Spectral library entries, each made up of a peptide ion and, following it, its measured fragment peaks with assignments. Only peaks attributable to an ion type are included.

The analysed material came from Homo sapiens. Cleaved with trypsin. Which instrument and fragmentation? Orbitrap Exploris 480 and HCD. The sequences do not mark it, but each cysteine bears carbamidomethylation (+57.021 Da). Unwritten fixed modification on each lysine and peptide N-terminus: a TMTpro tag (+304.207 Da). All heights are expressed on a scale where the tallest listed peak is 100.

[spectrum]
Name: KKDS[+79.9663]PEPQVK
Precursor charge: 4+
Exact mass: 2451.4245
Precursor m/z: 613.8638
305.214 / 20 [cleaved tag], 325.187 / 7 [int(PQV)], 388.254 / 18 [y4²⁺], 428.953 / 20 [b3³⁺], 451.320 / 73 [y1], 550.388 / 56 [y2],
559.982 / 11 [b6³⁺], 589.369 / 19 [p-H3PO4⁴⁺], 589.617 / 7 [p-H3PO4⁴⁺ isotope], 642.926 / 10 [b3²⁺], 661.421 / 12 [y3-NH3], 677.437 / 25 [b4-H3PO4²⁺],
678.449 / 15 [y3], 775.499 / 100 [y4], 790.486 / 13 [b6-H3PO4²⁺], 886.534 / 6 [y5-H2O], 1001.595 / 20 [y6]
How sure: very high, 99%